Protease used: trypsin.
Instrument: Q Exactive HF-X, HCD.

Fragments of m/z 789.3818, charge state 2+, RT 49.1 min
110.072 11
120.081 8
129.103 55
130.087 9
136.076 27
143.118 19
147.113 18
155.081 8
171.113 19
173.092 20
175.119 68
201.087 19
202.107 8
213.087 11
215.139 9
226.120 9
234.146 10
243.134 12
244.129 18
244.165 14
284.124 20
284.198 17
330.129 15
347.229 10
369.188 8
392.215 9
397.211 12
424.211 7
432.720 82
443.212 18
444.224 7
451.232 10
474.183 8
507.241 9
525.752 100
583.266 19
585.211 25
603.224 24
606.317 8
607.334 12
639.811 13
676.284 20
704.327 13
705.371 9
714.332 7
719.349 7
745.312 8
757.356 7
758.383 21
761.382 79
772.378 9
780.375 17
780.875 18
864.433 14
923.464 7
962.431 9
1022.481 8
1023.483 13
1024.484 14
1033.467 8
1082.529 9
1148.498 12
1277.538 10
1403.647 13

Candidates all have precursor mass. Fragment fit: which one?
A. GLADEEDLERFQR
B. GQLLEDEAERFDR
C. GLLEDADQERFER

Answer: C
Totals of matched b and y ions: 4 for A, 2 for B and 12 for C.

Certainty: 99%
Labelled peaks: 525.752 is y8++, 432.720 is y6++, 175.119 is y1, 583.266 is y9++, 171.113 is b2, 143.118 is a2, 780.875 is p-NH3++, 780.375 is p-H2O++, 284.198 is b3, 864.433 is y6, 1403.647 is b12, 704.327 is y11++, 607.334 is y4, 1148.498 is y9-NH3, 243.134 is internal-LE, 451.232 is y3, 1277.538 is y10-NH3, 962.431 is y7-NH3, 215.139 is internal-LE-CO, 1033.467 is y8-NH3, 120.081 is F immonium, 714.332 is b7, 424.211 is y6-NH3++, 719.349 is y5-NH3